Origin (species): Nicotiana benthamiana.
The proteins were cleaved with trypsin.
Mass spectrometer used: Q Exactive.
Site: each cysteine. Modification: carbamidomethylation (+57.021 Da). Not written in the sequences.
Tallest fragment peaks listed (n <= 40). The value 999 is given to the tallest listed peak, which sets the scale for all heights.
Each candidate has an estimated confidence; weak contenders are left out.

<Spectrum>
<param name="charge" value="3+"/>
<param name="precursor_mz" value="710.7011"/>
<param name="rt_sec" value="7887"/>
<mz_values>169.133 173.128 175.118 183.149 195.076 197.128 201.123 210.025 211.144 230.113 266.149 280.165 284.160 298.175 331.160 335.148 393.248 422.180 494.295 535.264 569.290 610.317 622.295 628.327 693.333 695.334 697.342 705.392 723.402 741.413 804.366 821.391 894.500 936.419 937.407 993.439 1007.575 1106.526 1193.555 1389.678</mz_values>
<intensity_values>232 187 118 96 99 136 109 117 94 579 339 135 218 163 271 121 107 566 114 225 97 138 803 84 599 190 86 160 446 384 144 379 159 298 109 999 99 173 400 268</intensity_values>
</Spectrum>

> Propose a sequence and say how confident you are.
TQTPLSLPVSLGDQASISCR
Match confidence: 99%

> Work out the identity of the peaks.
m/z 175.118: y1
m/z 335.148: y2
m/z 422.180: y3
m/z 535.264: y4
m/z 622.295: y5
m/z 693.333: y6
m/z 821.391: y7
m/z 936.419: y8
m/z 993.439: y9
m/z 1106.526: y10
m/z 1193.555: y11
m/z 1389.678: y13
m/z 230.113: b2
m/z 331.160: b3
m/z 628.327: b6
m/z 741.413: b7
m/z 804.366: y7-NH3
m/z 610.317: b6-H2O
m/z 723.402: b7-H2O
m/z 169.133: int PV-CO
m/z 173.128: int LS-CO
m/z 183.149: int PL-CO
m/z 197.128: int PV
m/z 201.123: int LS
m/z 211.144: int PL
m/z 266.149: int PVS-H2O
m/z 280.165: int PLS-H2O
m/z 284.160: int PVS
m/z 298.175: int PLS
m/z 569.290: int PVSLGD

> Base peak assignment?
m/z 993.439 = y9; the last 9 residues (GDQASISCR), charge 1+.

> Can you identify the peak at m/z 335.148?
That peak, m/z 335.148, is y2: the last 2 residues (CR), charge 1+.

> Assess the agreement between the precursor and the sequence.
Compared with the calculated m/z (710.7002), the error amounts to +1.3 ppm.

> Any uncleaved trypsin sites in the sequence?
Zero.